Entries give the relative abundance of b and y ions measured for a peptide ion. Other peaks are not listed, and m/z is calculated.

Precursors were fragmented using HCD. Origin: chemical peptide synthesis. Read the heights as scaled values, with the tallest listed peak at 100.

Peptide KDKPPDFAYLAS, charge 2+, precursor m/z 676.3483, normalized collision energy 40
-----
Mz 106.050 Int 60 (y1)
Mz 177.087 Int 91 (y2)
Mz 244.129 Int 72 (b2)
Mz 341.182 Int 29 (b6 2+)
Mz 372.224 Int 52 (b3)
Mz 414.716 Int 10 (b7 2+)
Mz 450.235 Int 31 (b8 2+)
Mz 469.277 Int 18 (b4)
Mz 531.766 Int 31 (b9 2+)
Mz 612.301 Int 8 (y11 2+)
Mz 681.357 Int 47 (b6)
Mz 828.425 Int 31 (b7)
Mz 899.462 Int 100 (b8)
Mz 1062.526 Int 71 (b9)
Mz 1175.609 Int 8 (b10)
-----

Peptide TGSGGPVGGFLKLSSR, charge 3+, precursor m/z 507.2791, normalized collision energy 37
-----
Mz 159.076 Int 75 (b2)
Mz 175.119 Int 36 (y1)
Mz 262.151 Int 8 (y2)
Mz 349.183 Int 29 (y3)
Mz 462.267 Int 55 (y4)
Mz 482.782 Int 65 (y9 2+)
Mz 532.317 Int 26 (y10 2+)
Mz 580.843 Int 56 (y11 2+)
Mz 590.362 Int 41 (y5)
Mz 609.354 Int 34 (y12 2+)
Mz 637.864 Int 17 (y13 2+)
Mz 681.380 Int 17 (y14 2+)
Mz 703.446 Int 26 (y6)
Mz 709.891 Int 11 (y15 2+)
Mz 850.515 Int 12 (y7)
Mz 907.536 Int 26 (y8)
Mz 964.557 Int 100 (y9)
Mz 1063.626 Int 19 (y10)
-----

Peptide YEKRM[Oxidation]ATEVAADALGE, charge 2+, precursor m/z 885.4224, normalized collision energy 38
-----
Mz 148.060 Int 72 (y1)
Mz 205.082 Int 100 (y2)
Mz 293.113 Int 59 (b2)
Mz 318.166 Int 22 (y3)
Mz 421.208 Int 4 (b3)
Mz 504.230 Int 39 (y5)
Mz 513.240 Int 91 (b8 2+)
Mz 562.774 Int 79 (b9 2+)
Mz 577.309 Int 21 (b4)
Mz 598.292 Int 70 (b10 2+)
Mz 633.811 Int 28 (b11 2+)
Mz 691.324 Int 75 (b12 2+)
Mz 724.345 Int 5 (b5)
Mz 726.843 Int 7 (b13 2+)
Mz 795.382 Int 17 (b6)
Mz 896.429 Int 13 (b7)
Mz 1025.472 Int 58 (b8)
Mz 1124.541 Int 18 (b9)
Mz 1195.578 Int 12 (b10)
Mz 1266.615 Int 8 (b11)
Mz 1381.642 Int 11 (b12)
Mz 1452.679 Int 7 (b13)
-----

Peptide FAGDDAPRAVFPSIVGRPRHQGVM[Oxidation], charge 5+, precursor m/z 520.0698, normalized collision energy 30
-----
Mz 166.053 Int 35 (y1)
Mz 219.113 Int 47 (b2)
Mz 265.122 Int 2 (y2)
Mz 276.134 Int 4 (b3)
Mz 384.873 Int 2 (y10 3+)
Mz 391.161 Int 4 (b4)
Mz 422.568 Int 2 (y11 3+)
Mz 451.212 Int 14 (b9 2+)
Mz 483.930 Int 49 (y13 3+)
Mz 500.746 Int 18 (b10 2+)
Mz 506.188 Int 4 (b5)
Mz 527.272 Int 17 (y9 2+)
Mz 532.952 Int 4 (y14 3+)
Mz 574.280 Int 10 (b11 2+)
Mz 576.806 Int 59 (y10 2+)
Mz 587.261 Int 2 (y5)
Mz 633.348 Int 43 (y11 2+)
Mz 641.688 Int 2 (y17 3+)
Mz 666.323 Int 2 (b13 2+)
Mz 674.039 Int 25 (y18 3+)
Mz 676.864 Int 64 (y12 2+)
Mz 697.718 Int 17 (y19 3+)
Mz 716.380 Int 20 (b20 3+)
Mz 725.391 Int 100 (y13 2+)
Mz 736.060 Int 27 (y20 3+)
Mz 774.403 Int 19 (y21 3+)
Mz 793.410 Int 28 (y22 3+)
Mz 798.925 Int 7 (y14 2+)
Mz 840.414 Int 2 (y7)
Mz 1000.485 Int 14 (b10)
Mz 1147.553 Int 3 (b11)
-----

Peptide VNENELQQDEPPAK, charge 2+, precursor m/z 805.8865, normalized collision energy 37
-----
Mz 147.113 Int 6 (y1)
Mz 214.119 Int 14 (b2)
Mz 218.150 Int 4 (y2)
Mz 315.203 Int 24 (y3)
Mz 343.161 Int 5 (b3)
Mz 412.255 Int 100 (y4)
Mz 457.204 Int 1 (b4)
Mz 541.298 Int 9 (y5)
Mz 586.247 Int 3 (b5)
Mz 656.325 Int 5 (y6)
Mz 699.331 Int 1 (b6)
Mz 784.384 Int 7 (y7)
Mz 912.442 Int 6 (y8)
Mz 1025.526 Int 7 (y9)
Mz 1154.569 Int 3 (y10)
Mz 1268.612 Int 2 (y11)
Mz 1397.654 Int 1 (y12)
-----

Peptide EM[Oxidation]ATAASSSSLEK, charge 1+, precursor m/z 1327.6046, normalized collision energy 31
-----
Mz 276.155 Int 11 (y2)
Mz 476.271 Int 24 (y4)
Mz 563.304 Int 53 (y5)
Mz 591.244 Int 19 (b6)
Mz 650.336 Int 74 (y6)
Mz 737.368 Int 100 (y7)
Mz 808.405 Int 59 (y8)
Mz 879.442 Int 47 (y9)
Mz 980.490 Int 14 (y10)
Mz 1051.527 Int 18 (y11)
-----

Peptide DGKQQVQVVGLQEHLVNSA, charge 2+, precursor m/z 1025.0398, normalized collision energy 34
-----
Mz 173.056 Int 4 (b2)
Mz 177.087 Int 4 (y2)
Mz 291.130 Int 6 (y3)
Mz 301.151 Int 45 (b3)
Mz 429.209 Int 100 (b4)
Mz 503.282 Int 6 (y5)
Mz 534.278 Int 5 (y10 2+)
Mz 557.268 Int 37 (b5)
Mz 640.341 Int 34 (y6)
Mz 656.336 Int 33 (b6)
Mz 769.384 Int 8 (y7)
Mz 773.902 Int 7 (b14 2+)
Mz 784.395 Int 14 (b7)
Mz 883.463 Int 15 (b8)
Mz 897.442 Int 5 (y8)
Mz 982.532 Int 8 (b9)
-----